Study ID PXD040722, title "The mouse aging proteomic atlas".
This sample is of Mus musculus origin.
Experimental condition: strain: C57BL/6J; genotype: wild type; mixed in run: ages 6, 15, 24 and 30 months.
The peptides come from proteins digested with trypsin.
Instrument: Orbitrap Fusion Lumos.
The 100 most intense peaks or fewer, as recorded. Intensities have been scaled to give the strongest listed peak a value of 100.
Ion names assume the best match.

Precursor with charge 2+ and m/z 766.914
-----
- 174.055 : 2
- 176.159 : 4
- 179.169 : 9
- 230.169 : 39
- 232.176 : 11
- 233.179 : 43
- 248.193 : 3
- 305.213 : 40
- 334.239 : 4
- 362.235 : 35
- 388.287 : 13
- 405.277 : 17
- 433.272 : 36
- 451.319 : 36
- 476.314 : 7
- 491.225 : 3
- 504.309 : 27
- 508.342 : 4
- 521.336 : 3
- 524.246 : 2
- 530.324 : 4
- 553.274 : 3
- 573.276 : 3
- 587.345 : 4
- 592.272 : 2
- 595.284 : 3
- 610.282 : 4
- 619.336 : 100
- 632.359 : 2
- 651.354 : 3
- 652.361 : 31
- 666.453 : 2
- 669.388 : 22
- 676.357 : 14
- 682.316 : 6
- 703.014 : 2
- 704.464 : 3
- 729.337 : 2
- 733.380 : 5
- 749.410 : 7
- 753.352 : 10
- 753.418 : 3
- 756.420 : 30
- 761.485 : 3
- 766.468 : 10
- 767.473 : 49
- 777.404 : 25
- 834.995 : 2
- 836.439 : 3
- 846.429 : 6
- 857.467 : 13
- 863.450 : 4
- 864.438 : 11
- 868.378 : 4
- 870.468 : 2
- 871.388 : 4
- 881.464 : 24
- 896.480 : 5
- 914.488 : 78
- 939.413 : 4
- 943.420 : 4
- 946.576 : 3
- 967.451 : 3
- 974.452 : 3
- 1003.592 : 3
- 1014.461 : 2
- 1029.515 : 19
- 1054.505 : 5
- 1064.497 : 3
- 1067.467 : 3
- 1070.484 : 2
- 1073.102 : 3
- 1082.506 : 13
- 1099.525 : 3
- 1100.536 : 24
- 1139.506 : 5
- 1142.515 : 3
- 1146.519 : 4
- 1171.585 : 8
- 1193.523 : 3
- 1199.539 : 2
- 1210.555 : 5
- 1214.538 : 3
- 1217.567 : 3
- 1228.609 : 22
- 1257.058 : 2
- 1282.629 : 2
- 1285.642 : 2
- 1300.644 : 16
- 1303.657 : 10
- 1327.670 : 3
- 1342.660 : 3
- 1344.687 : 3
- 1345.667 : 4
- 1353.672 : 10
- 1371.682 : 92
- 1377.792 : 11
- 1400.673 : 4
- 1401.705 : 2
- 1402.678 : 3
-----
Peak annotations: 305.21: whole tag, 405.28: a1, 433.27: b1, 451.32: y1, 652.36: y2-NH3, 669.39: y2, 749.41: a4, 756.42: y3, 777.40: b4, 836.44: a5, 846.43: b5-H2O, 864.44: b5, 1054.51: a6, 1064.50: b6-H2O, 1082.51: b6
Peptide: (tmtpro)-QQSESW(diox)K(tmtpro)
Match probability: 90%
Mods: a TMTpro tag on the N-terminus, dioxidation on W6 and a TMTpro tag on K7
Elemental formula: C54[13C]14H107N13[15N]4O22
Monoisotopic mass: 1531.8128 Da
Intensity explained: 24%
Bonds covered: 4 of 6
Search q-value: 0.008
Protein match: ATP-binding cassette sub-family A member 13 (Abca13, Q5SSE9)
Location: 385-391